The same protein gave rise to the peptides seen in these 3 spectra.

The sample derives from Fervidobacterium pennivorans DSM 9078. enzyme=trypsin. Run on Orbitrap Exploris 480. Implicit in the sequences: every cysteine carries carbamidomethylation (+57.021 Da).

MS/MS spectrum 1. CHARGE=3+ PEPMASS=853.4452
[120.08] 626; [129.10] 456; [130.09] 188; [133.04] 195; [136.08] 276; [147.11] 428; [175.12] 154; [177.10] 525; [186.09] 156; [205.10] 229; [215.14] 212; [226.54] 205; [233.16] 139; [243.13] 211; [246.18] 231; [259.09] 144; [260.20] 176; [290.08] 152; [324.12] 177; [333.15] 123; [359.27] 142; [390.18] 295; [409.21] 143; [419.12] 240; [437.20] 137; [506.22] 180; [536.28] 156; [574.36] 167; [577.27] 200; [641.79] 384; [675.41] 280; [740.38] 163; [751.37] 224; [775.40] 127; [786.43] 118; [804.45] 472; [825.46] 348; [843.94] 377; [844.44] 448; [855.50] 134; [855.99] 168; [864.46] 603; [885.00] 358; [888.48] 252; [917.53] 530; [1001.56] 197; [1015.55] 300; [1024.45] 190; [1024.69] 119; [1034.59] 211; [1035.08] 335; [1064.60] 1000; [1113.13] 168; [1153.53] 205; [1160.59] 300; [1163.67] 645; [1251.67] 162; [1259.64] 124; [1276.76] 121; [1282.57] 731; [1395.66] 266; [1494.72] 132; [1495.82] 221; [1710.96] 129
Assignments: 147.11 is y_1 +K, 260.20 is y_2 +L, 574.36 is y_5 +GKE, 675.41 is y_6 +T, 804.45 is y_7 +E, 917.53 is y_8 +I, 1064.60 is y_9 +F, 1163.67 is y_10 +V, 1276.76 is y_11 +I, 536.28 is b_5, 751.37 is b_7 +TN, 864.46 is b_8 +I, 1153.53 is b_10 +CE, 577.27 is b_10(2+), 1282.57 is b_11 +E, 641.79 is b_11(2+), 1395.66 is b_12 +I, 1494.72 is b_13 +V, 129.10 is y_1-H2O, 130.09 is y_1-NH3, 786.43 is y_7-H2O, 215.14 is int(LT), 243.13 is int(EI), 259.09 is int(EE), 290.08 is int(CE), 419.12 is int(CEE), 120.08 is imm F, 133.04 is imm C(cam)
Peptide call: VADHLTNICEEIVFIETGKELK, probability 99%

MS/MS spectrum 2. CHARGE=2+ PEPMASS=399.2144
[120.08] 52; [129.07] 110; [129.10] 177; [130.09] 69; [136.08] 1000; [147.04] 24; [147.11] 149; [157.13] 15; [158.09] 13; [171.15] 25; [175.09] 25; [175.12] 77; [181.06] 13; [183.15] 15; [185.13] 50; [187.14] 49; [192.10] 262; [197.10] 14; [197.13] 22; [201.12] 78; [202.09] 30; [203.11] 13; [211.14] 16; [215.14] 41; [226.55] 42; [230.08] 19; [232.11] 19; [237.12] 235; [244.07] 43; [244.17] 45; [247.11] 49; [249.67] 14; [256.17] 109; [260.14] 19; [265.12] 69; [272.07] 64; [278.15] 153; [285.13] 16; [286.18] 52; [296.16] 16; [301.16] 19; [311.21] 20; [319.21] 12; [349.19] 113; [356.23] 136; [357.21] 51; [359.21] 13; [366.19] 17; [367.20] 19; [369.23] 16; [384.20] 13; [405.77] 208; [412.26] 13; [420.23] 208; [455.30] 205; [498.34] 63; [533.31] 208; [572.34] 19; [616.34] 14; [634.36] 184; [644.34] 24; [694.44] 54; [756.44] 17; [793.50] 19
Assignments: 147.11 is y_1 +K, 278.15 is y_2 +M, 349.19 is y_3 +A, 420.23 is y_4 +A, 533.31 is y_5 +I, 634.36 is y_6 +T, 265.12 is b_2 +YT, 129.10 is y_1-H2O, 130.09 is y_1-NH3, 260.14 is y_2-H2O, 247.11 is b_2-H2O, 237.12 is a_2, 157.13 is int(IA-CO), 185.13 is int(IA), 187.14 is int(TI-CO), 197.13 is int(TI-H2O), 215.14 is int(TI), 256.17 is int(IAA), 286.18 is int(TIA), 136.08 is imm Y
Peptide call: YTIAAMK, probability 99%

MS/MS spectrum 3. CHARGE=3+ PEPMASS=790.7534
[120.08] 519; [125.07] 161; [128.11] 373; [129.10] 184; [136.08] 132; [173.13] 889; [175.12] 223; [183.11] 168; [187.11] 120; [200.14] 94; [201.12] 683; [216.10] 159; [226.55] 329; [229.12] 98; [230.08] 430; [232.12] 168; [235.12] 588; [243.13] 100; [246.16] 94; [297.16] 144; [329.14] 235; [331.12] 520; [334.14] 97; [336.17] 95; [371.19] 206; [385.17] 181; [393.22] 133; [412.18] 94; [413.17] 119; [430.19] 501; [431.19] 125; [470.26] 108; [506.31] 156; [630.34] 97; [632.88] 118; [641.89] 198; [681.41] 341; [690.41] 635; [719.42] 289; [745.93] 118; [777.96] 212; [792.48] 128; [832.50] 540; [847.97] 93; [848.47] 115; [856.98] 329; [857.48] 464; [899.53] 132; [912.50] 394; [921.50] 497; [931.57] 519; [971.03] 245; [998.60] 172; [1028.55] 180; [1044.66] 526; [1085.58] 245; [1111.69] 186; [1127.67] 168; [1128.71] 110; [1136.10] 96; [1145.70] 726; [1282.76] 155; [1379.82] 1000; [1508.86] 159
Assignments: 175.12 is y_1 +R, 246.16 is y_2 +A, 393.22 is y_3 +F, 506.31 is y_4 +L, 719.42 is y_6 +NV, 832.50 is y_7 +L, 931.57 is y_8 +V, 1044.66 is y_9 +L, 1145.70 is y_10 +T, 1282.76 is y_11 +H, 641.89 is y_11(2+), 1379.82 is y_12 +P, 690.41 is y_12(2+), 1508.86 is y_13 +E, 856.98 is y_15(2+) +GF, 921.50 is y_16(2+) +E, 971.03 is y_17(2+) +V, 1028.55 is y_18(2+) +D, 1085.58 is y_19(2+) +N, 1136.10 is y_20(2+) +T, 201.12 is b_2 +VT, 430.19 is b_4 +ND, 632.88 is y_11-H2O(2+), 681.41 is y_12-H2O(2+), 745.93 is y_13-H2O(2+), 847.97 is y_15-H2O(2+), 912.50 is y_16-H2O(2+), 183.11 is b_2-H2O, 297.16 is b_3-H2O, 412.18 is b_4-H2O, 413.17 is b_4-NH3, 173.13 is a_2, 216.10 is int(TN), 229.12 is int(VE), 230.08 is int(ND), 235.12 is int(PH), 329.14 is int(NDV), 331.12 is int(TND), 334.14 is int(EGF), 336.17 is int(PHT), 120.08 is imm F, 848.47 is y_15-H2O(2+) 13C, 857.48 is y_15(2+) 13C
Peptide call: VTNDVEGFEPHTLVLNVLFAR, probability 99%
Probably mixed in: IEQVIVNLLNNAIK, charge 2, m/z 790.97; its peaks: 243.13 is b_2, 371.19 is b_3, 470.26 is b_4, 899.53 is y_8, 998.60 is y_9, 1111.69 is y_10

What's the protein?
Phosphate-specific transport system accessory protein PhoU (Ferpe_1798, H9UEA8).

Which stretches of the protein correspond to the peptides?
YTIAAMK (82-88), VTNDVEGFEPHTLVLNVLFAR (166-186), VADHLTNICEEIVFIETGKELK (191-212).

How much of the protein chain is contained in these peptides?
Of the 215 residues in the protein, the peptides cover 50, or 23%.